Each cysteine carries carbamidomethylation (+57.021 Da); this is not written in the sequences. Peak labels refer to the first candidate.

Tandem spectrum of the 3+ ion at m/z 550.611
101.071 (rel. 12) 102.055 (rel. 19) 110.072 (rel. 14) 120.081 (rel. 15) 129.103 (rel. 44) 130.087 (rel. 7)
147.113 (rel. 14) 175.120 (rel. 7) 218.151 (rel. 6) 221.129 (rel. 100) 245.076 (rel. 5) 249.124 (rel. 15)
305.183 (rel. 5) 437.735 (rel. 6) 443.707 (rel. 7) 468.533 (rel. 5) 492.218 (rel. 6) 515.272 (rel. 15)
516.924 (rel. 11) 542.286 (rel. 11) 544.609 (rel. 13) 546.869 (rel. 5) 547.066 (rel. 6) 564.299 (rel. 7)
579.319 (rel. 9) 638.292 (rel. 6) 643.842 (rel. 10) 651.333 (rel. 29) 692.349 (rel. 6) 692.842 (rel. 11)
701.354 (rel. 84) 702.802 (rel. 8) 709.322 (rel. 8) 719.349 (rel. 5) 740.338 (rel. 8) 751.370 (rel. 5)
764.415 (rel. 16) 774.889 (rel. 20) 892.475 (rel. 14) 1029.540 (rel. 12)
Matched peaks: y1 147.113 | y2 218.151 | y3 305.183 | y6 564.299 | y7 651.333 | y8 764.415 | y9 892.475 | y10 1029.540 | y10++ 515.272 | y11++ 579.319 | y12++ 643.842 | y13++ 701.354 | y14++ 774.889 | b2 249.124 | b7++ 443.707 | y1-H2O 129.103 | y1-NH3 130.087 | y9-H2O++ 437.735 | y13-H2O++ 692.349 | y13-NH3++ 692.842 | b6-H2O 740.338 | a2 221.129 | p-H2O+++ 544.609 | DE internal 245.076 | immonium Q 101.071 | immonium E 102.055 | immonium H 110.072 | immonium F 120.081
Proposed peptides:
1) TFDEKHQLSSTASAK (confidence 99%)
Monoisotopic mass: 1648.8057 Da | Intensity explained: 86% | Bonds covered: 12 of 14 | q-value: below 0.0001 | Stretches of unproven order: S10-A12

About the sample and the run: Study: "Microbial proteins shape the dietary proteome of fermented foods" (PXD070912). Recorded for this sample: material: tempeh; extract: SDS lysate, S-Trap tryptic peptides. The peptides result from digestion with trypsin. Measured on Orbitrap Exploris 480 (HCD).